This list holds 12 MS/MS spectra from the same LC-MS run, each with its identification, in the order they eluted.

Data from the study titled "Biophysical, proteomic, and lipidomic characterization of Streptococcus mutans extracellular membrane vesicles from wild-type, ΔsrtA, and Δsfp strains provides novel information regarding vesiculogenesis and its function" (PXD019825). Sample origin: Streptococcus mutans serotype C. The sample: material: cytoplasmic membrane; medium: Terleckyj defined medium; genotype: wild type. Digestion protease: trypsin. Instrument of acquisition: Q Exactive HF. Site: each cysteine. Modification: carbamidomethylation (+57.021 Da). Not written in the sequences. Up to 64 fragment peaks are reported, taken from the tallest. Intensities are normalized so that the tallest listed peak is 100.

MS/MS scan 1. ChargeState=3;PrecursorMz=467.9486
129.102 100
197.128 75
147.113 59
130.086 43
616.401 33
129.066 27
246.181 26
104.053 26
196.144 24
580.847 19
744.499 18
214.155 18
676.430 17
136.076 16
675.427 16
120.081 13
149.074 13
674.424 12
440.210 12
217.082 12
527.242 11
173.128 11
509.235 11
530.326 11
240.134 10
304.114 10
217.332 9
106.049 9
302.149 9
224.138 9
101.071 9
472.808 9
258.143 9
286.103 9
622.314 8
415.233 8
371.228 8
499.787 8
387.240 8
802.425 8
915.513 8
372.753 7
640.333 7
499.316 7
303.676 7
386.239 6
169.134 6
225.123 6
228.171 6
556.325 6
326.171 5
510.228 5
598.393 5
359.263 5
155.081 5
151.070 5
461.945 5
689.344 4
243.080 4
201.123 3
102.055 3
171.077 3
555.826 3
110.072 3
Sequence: QITDSLKGSIIVK (high, 99%)
PTMs: none
Formula: C62H112N16O20
Calculated monoisotopic mass: 1400.8239 Da
Species: Streptococcus mutans
Fragment assignments: 101.071 a1, 129.102 y1-H2O, 130.086 y1-NH3, 147.113 y1, 214.155 a2, 224.138 b2-H2O, 225.123 b2-NH3, 228.171 y2-H2O, 240.134 internal-GSI-H2O, 246.181 y2, 258.143 internal-GSI, 286.103 internal-TDS-H2O, 304.114 internal-TDS, 326.171 b3-NH3, 359.263 y3, 371.228 internal-GSII, 372.753 y7(2+), 386.239 internal-SLKG, 440.210 b4-H2O, 461.945 parent-H2O(3+), 472.808 y9(2+), 527.242 b5-H2O, 530.326 y10(2+), 580.847 y11(2+), 598.393 y6-H2O, 616.401 y6, 640.333 b6-H2O, 744.499 y7

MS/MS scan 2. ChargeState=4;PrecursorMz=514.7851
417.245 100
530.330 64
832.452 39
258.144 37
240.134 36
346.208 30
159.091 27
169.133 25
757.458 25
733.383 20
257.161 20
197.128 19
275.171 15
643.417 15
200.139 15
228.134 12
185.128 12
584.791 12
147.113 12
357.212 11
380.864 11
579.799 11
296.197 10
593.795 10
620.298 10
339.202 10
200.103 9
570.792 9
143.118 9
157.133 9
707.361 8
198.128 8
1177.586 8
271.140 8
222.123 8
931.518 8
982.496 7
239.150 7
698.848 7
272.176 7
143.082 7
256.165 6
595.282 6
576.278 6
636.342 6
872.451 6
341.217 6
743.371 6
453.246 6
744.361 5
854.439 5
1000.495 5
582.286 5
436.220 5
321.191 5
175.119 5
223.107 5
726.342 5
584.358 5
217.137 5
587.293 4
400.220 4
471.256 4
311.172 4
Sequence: EKVNEGSKQWINIIAAQK (high, 99%)
PTMs: none
Formula: C91H150N26O28
Calculated monoisotopic mass: 2055.1113 Da
Fragment assignments: 143.082 internal-AA, 147.113 y1, 157.133 internal-IA-CO, 159.091 imm(W), 185.128 internal-IA, 200.103 internal-AQ, 200.139 internal-IN-CO, 228.134 internal-IN, 240.134 b2-H2O, 256.165 internal-IAA, 257.161 y2-H2O, 258.144 b2, 271.140 internal-AAQ, 275.171 y2, 339.202 b3-H2O, 341.217 internal-INI, 346.208 y3, 357.212 b3, 400.220 y4-NH3, 417.245 y4, 453.246 b4-H2O, 471.256 b4, 530.330 y5, 582.286 b5-H2O, 584.791 b10-H2O(2+), 593.795 b10(2+), 643.417 y6, 698.848 b12-NH3(2+), 707.361 b12(2+), 726.342 b7-H2O, 744.361 b7, 757.458 y7, 854.439 b8-H2O, 872.451 b8, 982.496 b9-H2O, 1000.495 b9

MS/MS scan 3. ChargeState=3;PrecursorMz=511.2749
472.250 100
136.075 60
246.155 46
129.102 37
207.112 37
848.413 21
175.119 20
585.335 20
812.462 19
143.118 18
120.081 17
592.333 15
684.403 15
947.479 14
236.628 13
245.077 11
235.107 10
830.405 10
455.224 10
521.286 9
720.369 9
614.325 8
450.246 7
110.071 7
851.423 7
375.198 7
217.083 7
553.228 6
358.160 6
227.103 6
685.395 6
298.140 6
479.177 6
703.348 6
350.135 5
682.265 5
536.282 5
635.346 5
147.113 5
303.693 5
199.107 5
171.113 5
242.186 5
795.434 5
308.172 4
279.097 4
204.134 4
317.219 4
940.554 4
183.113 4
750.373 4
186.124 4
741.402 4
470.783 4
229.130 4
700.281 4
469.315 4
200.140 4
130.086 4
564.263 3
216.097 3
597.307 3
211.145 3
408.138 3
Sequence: AYDELKQVLPEAR (high, 99%)
PTMs: none
Formula: C68H110N18O22
Calculated monoisotopic mass: 1530.8042 Da
Species: Streptococcus mutans
Fragment assignments: 136.075 imm(Y), 175.119 y1, 199.107 internal-PE-CO, 207.112 a2, 211.145 internal-LP, 217.083 internal-DE-CO, 227.103 internal-PE, 229.130 y2-NH3, 235.107 b2, 236.628 y4(2+), 242.186 internal-LK, 245.077 internal-DE, 246.155 y2, 279.097 internal-YD, 298.140 internal-PEA, 350.135 b3, 358.160 internal-DEL, 375.198 y3, 408.138 internal-YDE, 455.224 y4-NH3, 469.315 internal-LKQV, 470.783 y8(2+), 472.250 y4, 479.177 b4, 585.335 y5, 684.403 y6, 795.434 y7-NH3, 812.462 y7, 830.405 b7-H2O, 848.413 b7, 940.554 y8, 947.479 b8

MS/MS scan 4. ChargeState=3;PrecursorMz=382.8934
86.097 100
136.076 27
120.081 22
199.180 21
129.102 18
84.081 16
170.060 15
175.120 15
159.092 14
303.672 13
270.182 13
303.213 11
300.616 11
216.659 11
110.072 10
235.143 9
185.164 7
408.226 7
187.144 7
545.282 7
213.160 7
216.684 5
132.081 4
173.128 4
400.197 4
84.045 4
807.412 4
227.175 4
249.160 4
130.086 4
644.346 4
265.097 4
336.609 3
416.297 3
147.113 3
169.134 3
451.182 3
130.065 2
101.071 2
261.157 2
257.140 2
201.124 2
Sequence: LLLYVHFNK (high, 99%)
PTMs: none
Formula: C57H87N13O12
Calculated monoisotopic mass: 1145.6597 Da
Fragment assignments: 84.081 imm(K-NH3), 86.097 imm(L/I), 110.072 imm(H), 120.081 imm(F), 129.102 y1-H2O, 130.086 y1-NH3, 136.076 imm(Y), 147.113 y1, 199.180 a2, 227.175 b2, 261.157 y2, 400.197 internal-YVH, 408.226 y3, 545.282 y4, 644.346 y5, 807.412 y6

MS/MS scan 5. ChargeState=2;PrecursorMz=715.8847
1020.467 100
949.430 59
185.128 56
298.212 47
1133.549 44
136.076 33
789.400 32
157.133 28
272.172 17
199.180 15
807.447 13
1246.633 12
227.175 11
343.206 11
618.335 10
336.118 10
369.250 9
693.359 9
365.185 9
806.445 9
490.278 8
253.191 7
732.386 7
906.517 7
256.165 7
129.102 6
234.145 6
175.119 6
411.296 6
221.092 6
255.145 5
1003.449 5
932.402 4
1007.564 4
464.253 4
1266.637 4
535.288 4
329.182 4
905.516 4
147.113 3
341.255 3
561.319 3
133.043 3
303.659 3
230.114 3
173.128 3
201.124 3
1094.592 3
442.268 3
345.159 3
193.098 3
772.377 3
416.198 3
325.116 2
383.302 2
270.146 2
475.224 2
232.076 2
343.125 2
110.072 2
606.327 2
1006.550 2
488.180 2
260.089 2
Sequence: AIIIACGNGAFAPR (high, 99%)
PTMs: only the fixed ones
Formula: C63H103N19O17S
Calculated monoisotopic mass: 1429.7500 Da
Species: Streptococcus mutans
Fragment assignments: 133.043 imm(C(cam)), 157.133 a2, 175.119 y1, 185.128 b2, 199.180 internal-II-CO, 227.175 internal-II, 232.076 internal-AC, 255.145 y2-NH3, 272.172 y2, 298.212 b3, 343.206 y3, 345.159 internal-IAC, 383.302 a4, 411.296 b4, 475.224 y9(2+), 490.278 y4, 561.319 y5, 618.335 y6, 772.377 y8-NH3, 789.400 y8, 932.402 y9-NH3, 949.430 y9, 1003.449 y10-NH3, 1020.467 y10, 1133.549 y11, 1246.633 y12
Likely interfering peptide: YGDSTVLSAAVMSK, charge 2, m/z 714.86; its peaks: 147.113 y1, 221.092 b2, 234.145 y2, 336.118 b3, 365.185 y3, 464.253 y4, 535.288 y5, 606.327 y6, 693.359 y7, 806.445 y8, 905.516 y9

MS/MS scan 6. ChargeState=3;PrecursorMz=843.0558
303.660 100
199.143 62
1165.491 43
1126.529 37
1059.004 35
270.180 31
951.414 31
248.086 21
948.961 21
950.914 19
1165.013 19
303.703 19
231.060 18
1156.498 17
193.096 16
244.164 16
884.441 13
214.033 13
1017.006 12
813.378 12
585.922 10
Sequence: VVAIEDGRIVRDEEEGEYGYND (fairly high, 90%)
PTMs: none
Formula: C107H163N29O42
Calculated monoisotopic mass: 2526.1510 Da
Species: Streptococcus mutans
Fragment assignments: 199.143 b2, 231.060 y2-NH3, 248.086 y2, 270.180 b3, 884.441 b16(2+), 948.961 b17(2+), 950.914 y16(2+), 951.414 y16(2+) M+1, 1059.004 b19(2+), 1156.498 y20-NH3(2+), 1165.013 y20(2+)

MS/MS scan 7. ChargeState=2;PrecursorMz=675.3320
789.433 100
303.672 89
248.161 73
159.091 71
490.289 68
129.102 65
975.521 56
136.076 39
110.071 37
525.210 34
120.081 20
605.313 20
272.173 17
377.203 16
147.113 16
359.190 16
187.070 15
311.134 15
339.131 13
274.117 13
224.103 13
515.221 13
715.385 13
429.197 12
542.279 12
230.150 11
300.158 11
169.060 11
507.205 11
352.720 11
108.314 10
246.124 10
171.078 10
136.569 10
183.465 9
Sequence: EGTSWIADIETK (high, 99%)
PTMs: none
Formula: C59H92N14O22
Calculated monoisotopic mass: 1348.6511 Da
Species: Streptococcus mutans
Fragment assignments: 129.102 y1-H2O, 147.113 y1, 159.091 imm(W), 169.060 b2-H2O, 187.070 b2, 230.150 y2-H2O, 246.124 internal-SW-CO, 248.161 y2, 274.117 internal-SW, 300.158 internal-IAD, 359.190 y3-H2O, 377.203 y3, 429.197 internal-ADIE, 490.289 y4, 605.313 y5, 789.433 y7, 975.521 y8

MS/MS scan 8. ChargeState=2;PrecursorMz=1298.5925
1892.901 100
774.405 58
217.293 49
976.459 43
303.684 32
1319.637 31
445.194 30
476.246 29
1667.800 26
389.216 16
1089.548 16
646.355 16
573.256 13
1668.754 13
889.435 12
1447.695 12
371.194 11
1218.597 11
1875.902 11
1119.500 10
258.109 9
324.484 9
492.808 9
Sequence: SDIEQMPQGYQTELSDGAGISGGQK (high, 99%)
PTMs: none
Formula: C107H170N30O43S
Calculated monoisotopic mass: 2595.1759 Da
Species: Streptococcus mutans
Fragment assignments: 258.109 internal-EQ, 371.194 internal-IEQ, 389.216 y4, 445.194 b4, 476.246 y5, 573.256 b5, 646.355 y7, 774.405 y9, 889.435 y10, 976.459 y11, 1089.548 y12, 1218.597 y13, 1319.637 y14, 1447.695 y15, 1667.800 y17, 1875.902 y19-NH3, 1892.901 y19

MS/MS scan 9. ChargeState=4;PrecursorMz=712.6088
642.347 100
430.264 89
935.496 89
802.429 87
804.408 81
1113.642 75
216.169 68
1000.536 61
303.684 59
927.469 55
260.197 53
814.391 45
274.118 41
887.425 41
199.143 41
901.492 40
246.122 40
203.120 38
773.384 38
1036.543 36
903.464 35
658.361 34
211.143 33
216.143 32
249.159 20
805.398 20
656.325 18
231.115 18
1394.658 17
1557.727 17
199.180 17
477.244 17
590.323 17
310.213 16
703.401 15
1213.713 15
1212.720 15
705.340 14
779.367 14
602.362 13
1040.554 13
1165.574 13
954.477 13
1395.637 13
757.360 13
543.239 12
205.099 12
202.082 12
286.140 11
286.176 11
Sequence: LQHYYVVYGSQNNQLIIGDPDPSVK (fairly high, 90%)
PTMs: none
Formula: C129H195N33O40
Calculated monoisotopic mass: 2846.4239 Da
Species: Streptococcus mutans
Fragment assignments: 286.140 internal-IGD, 430.264 y4, 642.347 y6, 705.340 b5, 757.360 y7, 804.408 b6, 814.391 y8, 903.464 b7, 927.469 y9, 1040.554 y10
Likely interfering peptide: ANKYLYSNPTASNPLVLVVPKDSDIK, charge 4, m/z 712.39; its peaks: 260.197 y2, 477.244 b4, 590.323 b5, 802.429 y7, 901.492 y8, 1113.642 y10, 1212.720 y11

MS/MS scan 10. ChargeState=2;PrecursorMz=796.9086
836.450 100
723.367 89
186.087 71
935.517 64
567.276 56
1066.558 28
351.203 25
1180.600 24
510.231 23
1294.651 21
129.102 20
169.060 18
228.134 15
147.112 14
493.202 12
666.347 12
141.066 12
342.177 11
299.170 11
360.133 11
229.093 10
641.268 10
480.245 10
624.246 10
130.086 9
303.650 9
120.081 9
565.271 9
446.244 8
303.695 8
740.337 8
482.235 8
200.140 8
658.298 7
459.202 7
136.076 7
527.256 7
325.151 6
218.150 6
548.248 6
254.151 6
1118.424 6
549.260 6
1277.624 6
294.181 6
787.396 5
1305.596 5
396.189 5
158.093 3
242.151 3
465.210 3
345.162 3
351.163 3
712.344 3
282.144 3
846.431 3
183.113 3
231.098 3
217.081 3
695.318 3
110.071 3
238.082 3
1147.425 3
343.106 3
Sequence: ANLNNMVIGVSEGFK (high, 99%)
PTMs: none
Formula: C69H113N19O22S
Calculated monoisotopic mass: 1591.8028 Da
Species: Streptococcus mutans
Fragment assignments: 120.081 imm(F), 129.102 y1-H2O, 130.086 y1-NH3, 147.112 y1, 158.093 a2, 169.060 b2-NH3, 186.087 b2, 200.140 internal-NL-CO, 217.081 internal-SE, 228.134 internal-NL, 229.093 internal-NN, 282.144 b3-NH3, 294.181 y2, 299.170 b3, 342.177 internal-NLN, 351.203 y3, 360.133 internal-NNM, 396.189 b4-NH3, 459.202 internal-NNMV, 480.245 y4, 510.231 b5-NH3, 527.256 b5, 567.276 y5, 641.268 b6-NH3, 658.298 b6, 666.347 y6, 723.367 y7, 740.337 b7-NH3, 836.450 y8, 935.517 y9, 1066.558 y10, 1180.600 y11, 1277.624 y12-NH3, 1294.651 y12

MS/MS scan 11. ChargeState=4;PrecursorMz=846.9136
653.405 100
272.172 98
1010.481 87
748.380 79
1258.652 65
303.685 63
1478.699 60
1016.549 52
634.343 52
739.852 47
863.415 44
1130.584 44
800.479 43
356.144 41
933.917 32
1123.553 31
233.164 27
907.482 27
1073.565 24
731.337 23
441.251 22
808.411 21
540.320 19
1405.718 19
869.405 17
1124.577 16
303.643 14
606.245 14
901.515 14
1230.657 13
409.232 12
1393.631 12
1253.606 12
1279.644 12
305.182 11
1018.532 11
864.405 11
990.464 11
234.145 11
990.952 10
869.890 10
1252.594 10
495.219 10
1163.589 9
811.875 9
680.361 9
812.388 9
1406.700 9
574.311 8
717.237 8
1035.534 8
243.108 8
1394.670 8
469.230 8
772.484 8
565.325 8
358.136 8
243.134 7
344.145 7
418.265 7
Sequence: VANRVIFTDGGQFLEDGSPEEIFDNPQHPR (high, 99%)
PTMs: none
Formula: C149H222N42O49
Calculated monoisotopic mass: 3383.6171 Da
Species: Streptococcus mutans
Fragment assignments: 243.108 internal-GGQ, 243.134 internal-LE, 272.172 y2, 356.144 internal-PEE, 358.136 internal-DGGQ, 409.232 y3, 441.251 b4, 469.230 internal-PEEI, 540.320 b5, 634.343 y5, 653.405 b6, 731.337 y12-NH3(2+), 739.852 y12(2+), 748.380 y6, 772.484 a7, 800.479 b7, 811.875 y14(2+), 863.415 y7, 869.405 y15(2+), 901.515 b8, 933.917 y16(2+), 990.464 y17(2+), 1010.481 y8, 1016.549 b9, 1073.565 b10, 1123.553 y9, 1130.584 b11, 1230.657 a12, 1252.594 y10, 1253.606 y10 M+1, 1258.652 b12, 1405.718 b13, 1478.699 y12

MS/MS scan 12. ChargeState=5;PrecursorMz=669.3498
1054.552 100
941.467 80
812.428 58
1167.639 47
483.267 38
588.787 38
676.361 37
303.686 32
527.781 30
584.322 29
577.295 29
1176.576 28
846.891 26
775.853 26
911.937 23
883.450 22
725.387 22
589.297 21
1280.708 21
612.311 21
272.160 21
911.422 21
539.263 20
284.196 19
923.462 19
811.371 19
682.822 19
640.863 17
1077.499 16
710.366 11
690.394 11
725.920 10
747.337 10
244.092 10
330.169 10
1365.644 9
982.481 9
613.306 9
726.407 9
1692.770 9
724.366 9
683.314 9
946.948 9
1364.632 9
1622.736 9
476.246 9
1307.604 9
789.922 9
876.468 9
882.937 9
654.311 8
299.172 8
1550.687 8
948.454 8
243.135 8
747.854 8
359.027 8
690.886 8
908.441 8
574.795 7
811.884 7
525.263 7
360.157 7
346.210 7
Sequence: SAIPFDKDRNGFVMGEGAAVLILESLEHAQK (high, 99%)
PTMs: none
Formula: C148H236N40O46S
Calculated monoisotopic mass: 3341.7078 Da
Species: Streptococcus mutans
Fragment assignments: 243.135 internal-LE, 244.092 internal-GEG, 272.160 b3, 284.196 internal-AVL, 299.172 internal-GAAV, 346.210 y3, 360.157 internal-PFD, 483.267 y4, 527.781 y9(2+), 584.322 y10(2+), 612.311 y5, 613.306 b6-H2O, 640.863 y11(2+), 690.394 y12(2+), 724.366 b13(2+), 725.387 y6, 725.920 y13(2+), 812.428 y7, 882.937 b16(2+), 911.422 b17(2+), 923.462 y8-H2O, 941.467 y8, 946.948 b18(2+), 982.481 b19(2+), 1054.552 y9, 1167.639 y10, 1280.708 y11